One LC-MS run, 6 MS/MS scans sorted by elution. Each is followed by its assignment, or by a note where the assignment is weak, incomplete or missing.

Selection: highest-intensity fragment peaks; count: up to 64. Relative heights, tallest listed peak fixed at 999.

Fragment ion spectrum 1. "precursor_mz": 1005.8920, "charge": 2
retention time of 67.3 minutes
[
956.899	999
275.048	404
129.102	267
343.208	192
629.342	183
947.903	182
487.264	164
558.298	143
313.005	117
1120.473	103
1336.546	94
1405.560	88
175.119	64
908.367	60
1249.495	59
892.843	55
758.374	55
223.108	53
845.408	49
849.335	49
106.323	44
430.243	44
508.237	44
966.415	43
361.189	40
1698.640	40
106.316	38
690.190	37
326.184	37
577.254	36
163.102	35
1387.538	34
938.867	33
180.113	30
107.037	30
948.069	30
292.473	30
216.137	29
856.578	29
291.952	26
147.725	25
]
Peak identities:
precursor-H3PO4^2	956.90
y3	343.21
y7	629.34
y5	487.26
y6	558.30
y11	1120.47
y13	1336.55
y14-H3PO4	1405.56
y1	175.12
b8-H3PO4	908.37
y12	1249.50
y17-H3PO4^2	892.84
y8	758.37
y9	845.41
y16-H3PO4^2	849.34
y4	430.24
b4	508.24
b3-H2O	361.19
y3-NH3	326.18
b5-H3PO4	577.25
b2	216.14
Proposed peptide: KSYES(ph)SEDC(cam)SEAAGSPAR (confidence 95%)
Mods: phosphorylation on S5 and carbamidomethylation on C9 | Protein match: RNA demethylase ALKBH5 (ALKBH5, Q6P6C2)

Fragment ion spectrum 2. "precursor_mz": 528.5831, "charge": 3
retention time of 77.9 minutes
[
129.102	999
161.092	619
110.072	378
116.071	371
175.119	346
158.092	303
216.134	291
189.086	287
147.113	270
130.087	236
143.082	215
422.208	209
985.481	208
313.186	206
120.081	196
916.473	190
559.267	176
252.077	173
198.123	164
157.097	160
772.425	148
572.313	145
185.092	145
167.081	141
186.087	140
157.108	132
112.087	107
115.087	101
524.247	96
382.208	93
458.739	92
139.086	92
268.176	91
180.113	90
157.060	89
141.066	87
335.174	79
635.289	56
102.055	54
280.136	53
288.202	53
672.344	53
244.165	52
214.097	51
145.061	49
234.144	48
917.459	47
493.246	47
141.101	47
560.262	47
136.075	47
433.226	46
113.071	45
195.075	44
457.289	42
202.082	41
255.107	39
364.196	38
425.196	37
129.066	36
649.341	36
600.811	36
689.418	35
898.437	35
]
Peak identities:
y1-H2O	129.10
a2	161.09
immonium H	110.07
b2	189.09
y1	147.11
y1-NH3	130.09
y4	422.21
y9-H3PO4	985.48
int PSK	313.19
immonium F	120.08
y8	916.47
y5	559.27
y8^2	458.74
y3	335.17
y5^2	280.14
y6	672.34
y9-H3PO4^2	493.25
y12-H3PO4^2	649.34
y11-H3PO4^2	600.81
Proposed peptide: TSPSKS(ph)PFLHSGMK (confidence 98%)
Mods: phosphorylation on S6 | Protein match: AT-rich interactive domain-containing protein 1A (ARID1A, O14497)

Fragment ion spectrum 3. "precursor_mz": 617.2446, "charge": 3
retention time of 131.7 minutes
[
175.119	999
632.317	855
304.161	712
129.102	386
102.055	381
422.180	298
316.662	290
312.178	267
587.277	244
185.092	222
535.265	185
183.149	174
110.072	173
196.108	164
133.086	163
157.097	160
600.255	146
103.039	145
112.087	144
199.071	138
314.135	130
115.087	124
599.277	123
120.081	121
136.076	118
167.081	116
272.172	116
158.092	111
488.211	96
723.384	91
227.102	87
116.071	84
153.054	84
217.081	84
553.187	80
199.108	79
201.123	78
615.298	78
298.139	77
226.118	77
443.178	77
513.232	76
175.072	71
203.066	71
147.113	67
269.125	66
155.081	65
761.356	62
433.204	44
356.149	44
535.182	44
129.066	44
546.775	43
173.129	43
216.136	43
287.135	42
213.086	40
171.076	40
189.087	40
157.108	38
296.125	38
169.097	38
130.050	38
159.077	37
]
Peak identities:
y1	175.12
y5	632.32
immonium E	102.06
y3	422.18
y5^2	316.66
y4	535.27
immonium R-NH3	112.09
int SEP	314.14
y1-NH3	158.09
b3-H2O	298.14
a2	175.07
b2	203.07
y6	761.36
y1-H2O	157.11
int SEP-H2O	296.13
Proposed peptide: DSIS(ph)SDSETSEPLSC(cam)R (confidence 20%); alternatively DSISSDSET(ph)SEPLSC(cam)R (confidence 20%); alternatively DSISSDSETS(ph)EPLSC(cam)R (confidence 20%); alternatively DSISSDS(ph)ETSEPLSC(cam)R (confidence 15%)
The doubt is over which residue is modified.

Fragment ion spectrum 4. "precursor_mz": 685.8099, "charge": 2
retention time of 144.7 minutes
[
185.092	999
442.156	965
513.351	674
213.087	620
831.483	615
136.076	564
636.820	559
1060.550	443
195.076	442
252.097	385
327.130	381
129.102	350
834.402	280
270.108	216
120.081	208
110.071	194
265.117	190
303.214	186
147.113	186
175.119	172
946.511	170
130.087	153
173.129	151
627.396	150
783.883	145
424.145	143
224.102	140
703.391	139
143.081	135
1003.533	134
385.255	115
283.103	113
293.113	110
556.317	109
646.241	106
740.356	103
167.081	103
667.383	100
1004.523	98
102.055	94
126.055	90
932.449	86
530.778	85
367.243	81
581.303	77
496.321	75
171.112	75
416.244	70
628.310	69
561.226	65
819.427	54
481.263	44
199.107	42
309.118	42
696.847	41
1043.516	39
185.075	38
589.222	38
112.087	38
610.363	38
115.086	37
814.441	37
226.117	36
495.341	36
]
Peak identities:
b5-H3PO4	442.16
y4	513.35
b2-H3PO4	213.09
y7	831.48
precursor-H3PO4^2	636.82
y10	1060.55
b4-H3PO4	327.13
y1-H2O	129.10
b3-H3PO4	270.11
immonium F	120.08
y2	303.21
y1	147.11
y8	946.51
y1-NH3	130.09
y5	627.40
y9	1003.53
b7-H3PO4	646.24
y6-NH3	667.38
y10^2	530.78
int PLR	367.24
y11^2	581.30
y4-NH3	496.32
y7^2	416.24
b6-H3PO4	589.22
immonium R-NH3	112.09
y5-NH3	610.36
y4-H2O	495.34
Proposed peptide: (ac)-S(ph)TGGDFGNPLRK (confidence 95%); alternatively (ac)-ST(ph)GGDFGNPLRK (confidence 5%)
The doubt is over which residue is modified.
Mods: acetylation on the N-terminus and phosphorylation on S1 | Protein match: Ras-related protein Rab-6A (RAB6A, P20340)

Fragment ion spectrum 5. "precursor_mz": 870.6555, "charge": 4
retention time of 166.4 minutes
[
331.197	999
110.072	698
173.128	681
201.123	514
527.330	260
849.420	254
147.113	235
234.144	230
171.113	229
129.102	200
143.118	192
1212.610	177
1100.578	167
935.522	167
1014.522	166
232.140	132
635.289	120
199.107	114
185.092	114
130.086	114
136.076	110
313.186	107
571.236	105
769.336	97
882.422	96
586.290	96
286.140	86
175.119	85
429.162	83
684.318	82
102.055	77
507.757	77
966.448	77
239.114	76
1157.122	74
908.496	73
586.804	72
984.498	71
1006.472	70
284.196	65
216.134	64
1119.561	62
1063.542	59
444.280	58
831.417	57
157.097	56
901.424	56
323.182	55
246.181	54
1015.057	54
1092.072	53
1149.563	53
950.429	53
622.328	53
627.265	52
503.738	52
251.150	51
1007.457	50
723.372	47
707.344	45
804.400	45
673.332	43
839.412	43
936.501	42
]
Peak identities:
y3	331.20
immonium H	110.07
int LS-CO	173.13
int LS	201.12
b9-H3PO4	849.42
y1	147.11
y2	234.14
b2	171.11
y1-H2O	129.10
a2	143.12
y12	1212.61
b12-H3PO4^2	635.29
int TP	199.11
int PS	185.09
y1-NH3	130.09
immonium Y	136.08
y3-H2O	313.19
int PSEDAA	571.24
int PST	286.14
int PSED	429.16
immonium E	102.06
y10^2	507.76
b18-H3PO4^2	966.45
int HT	239.11
b3	284.20
y2-H2O	216.13
y4	444.28
y3-H2O^2	157.10
b6	622.33
int PTPSED	627.27
int LH	251.15
b7	723.37
Proposed peptide: GLLSNHTGS(ph)PRS(ph)PSTTYLHTPTPSEDAAIPSK (confidence 70%)

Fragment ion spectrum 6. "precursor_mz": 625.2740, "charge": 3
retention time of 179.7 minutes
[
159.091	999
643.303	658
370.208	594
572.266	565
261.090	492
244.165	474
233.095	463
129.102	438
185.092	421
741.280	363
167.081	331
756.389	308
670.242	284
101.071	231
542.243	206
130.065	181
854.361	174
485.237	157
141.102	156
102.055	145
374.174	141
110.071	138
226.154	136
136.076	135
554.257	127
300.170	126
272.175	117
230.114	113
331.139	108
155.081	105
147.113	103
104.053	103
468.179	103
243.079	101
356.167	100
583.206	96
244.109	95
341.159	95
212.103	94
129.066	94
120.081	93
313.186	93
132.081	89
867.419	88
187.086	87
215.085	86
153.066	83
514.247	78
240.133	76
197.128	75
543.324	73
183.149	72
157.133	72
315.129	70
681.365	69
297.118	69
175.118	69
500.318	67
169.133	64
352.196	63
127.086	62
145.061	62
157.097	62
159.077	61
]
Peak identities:
immonium W	159.09
y7-H3PO4	643.30
y4-H3PO4	370.21
y6-H3PO4	572.27
b2	261.09
y2	244.17
a2	233.10
y1-H2O	129.10
y7	741.28
y8-H3PO4	756.39
y6	670.24
immonium Q	101.07
y10^2	542.24
y8	854.36
y5-H3PO4	485.24
a1	102.06
b3	374.17
y2-H2O	226.15
int LW	300.17
int LW-CO	272.18
int TQ	230.11
int WGS	331.14
y1	147.11
immonium M	104.05
y4	468.18
b2-H2O	243.08
b3-H2O	356.17
y5	583.21
int WG	244.11
int TQ-H2O	212.10
y3-H3PO4	313.19
int GS	145.06
y3-H3PO4^2	157.10
int AS	159.08
Proposed peptide: EMLWGSSTQLASDGS(ph)PK (confidence 99%)
Mods: phosphorylation on S15 | Protein match: Dedicator of cytokinesis protein 11 (DOCK11, Q5JSL3)

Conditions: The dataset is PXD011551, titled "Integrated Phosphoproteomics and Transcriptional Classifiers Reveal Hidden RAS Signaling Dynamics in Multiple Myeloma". Sample origin: Homo sapiens. The protease used was trypsin. Measured on Q Exactive Plus (HCD).